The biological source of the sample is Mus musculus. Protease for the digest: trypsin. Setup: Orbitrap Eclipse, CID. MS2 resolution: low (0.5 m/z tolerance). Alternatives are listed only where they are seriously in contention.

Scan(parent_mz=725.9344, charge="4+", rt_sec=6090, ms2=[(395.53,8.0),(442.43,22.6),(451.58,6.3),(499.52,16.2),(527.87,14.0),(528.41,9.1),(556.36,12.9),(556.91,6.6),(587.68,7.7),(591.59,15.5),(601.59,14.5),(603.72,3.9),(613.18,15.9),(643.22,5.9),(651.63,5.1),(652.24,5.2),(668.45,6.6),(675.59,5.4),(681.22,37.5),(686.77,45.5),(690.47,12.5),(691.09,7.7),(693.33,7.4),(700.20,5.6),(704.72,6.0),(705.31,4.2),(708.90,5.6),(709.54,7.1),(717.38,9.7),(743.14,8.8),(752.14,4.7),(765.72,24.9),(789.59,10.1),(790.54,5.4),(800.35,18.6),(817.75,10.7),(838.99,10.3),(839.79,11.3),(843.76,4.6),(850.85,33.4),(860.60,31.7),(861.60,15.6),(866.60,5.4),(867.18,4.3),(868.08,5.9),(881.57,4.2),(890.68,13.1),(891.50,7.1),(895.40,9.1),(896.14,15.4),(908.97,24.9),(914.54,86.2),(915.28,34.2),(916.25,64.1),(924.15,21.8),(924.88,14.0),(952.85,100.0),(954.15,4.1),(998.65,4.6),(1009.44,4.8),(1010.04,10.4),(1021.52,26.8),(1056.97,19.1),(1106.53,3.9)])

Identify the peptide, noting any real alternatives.
(tmtpro)-TANVVAHGFTNLFILDK(tmtpro)K(tmtpro), very high, 99%

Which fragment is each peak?
442.43 -> y2²⁺ | 998.65 -> y3 | 556.36 -> y4²⁺ | 613.18 -> y5²⁺ | 686.77 -> y6²⁺ | 743.14 -> y7²⁺ | 850.85 -> y9²⁺ | 924.15 -> y10²⁺ | 952.85 -> y11²⁺ | 1021.52 -> y12²⁺ | 681.22 -> y12³⁺ | 1056.97 -> y13²⁺ | 690.47 -> b4 | 789.59 -> b5 | 860.60 -> b6 | 499.52 -> b7²⁺ | 527.87 -> b8²⁺ | 601.59 -> b9²⁺ | 708.90 -> b11²⁺ | 765.72 -> b12²⁺ | 838.99 -> b13²⁺ | 895.40 -> b14²⁺ | 1010.04 -> b16²⁺ | 817.75 -> b17³⁺ | 866.60 -> y2-NH3 | 915.28 -> y10-H2O²⁺ | 790.54 -> b5 13C | 861.60 -> b6 13C